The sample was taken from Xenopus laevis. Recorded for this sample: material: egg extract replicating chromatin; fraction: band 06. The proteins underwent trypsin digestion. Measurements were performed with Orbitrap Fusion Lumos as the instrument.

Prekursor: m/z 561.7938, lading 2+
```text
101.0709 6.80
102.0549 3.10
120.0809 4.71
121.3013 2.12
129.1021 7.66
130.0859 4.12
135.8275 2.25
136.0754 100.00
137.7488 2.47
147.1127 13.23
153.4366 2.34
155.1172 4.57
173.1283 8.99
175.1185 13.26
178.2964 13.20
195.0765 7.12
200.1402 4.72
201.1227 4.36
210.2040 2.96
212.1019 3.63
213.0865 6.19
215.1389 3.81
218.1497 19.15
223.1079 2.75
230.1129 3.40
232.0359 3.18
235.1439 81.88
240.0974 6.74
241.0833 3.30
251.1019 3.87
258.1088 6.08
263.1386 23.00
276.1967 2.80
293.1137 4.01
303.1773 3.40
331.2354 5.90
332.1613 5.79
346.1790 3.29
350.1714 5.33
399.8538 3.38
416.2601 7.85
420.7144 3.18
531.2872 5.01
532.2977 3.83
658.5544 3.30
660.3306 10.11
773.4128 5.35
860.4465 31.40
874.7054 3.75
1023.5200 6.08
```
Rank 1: VYSIEDIQR - 99%
Modified residues: none
Molecular formula: C49H79N13O17
Mass error: +1.2 ppm
Matched intensity: 66%
Bond coverage: 7 of 8
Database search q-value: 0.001
Measured neutral mass: 1121.573 Da
Fragment assignments:
101.07 Q immonium
102.05 E immonium
136.08 Y immonium
173.13 internal-SI-CO
175.12 y1
201.12 internal-SI
223.11 internal-YS-CO
235.14 a2
251.10 internal-YS
263.14 b2
303.18 y2
332.16 b3-H2O
350.17 b3
416.26 y3
531.29 y4
660.33 y5
773.41 y6
860.45 y7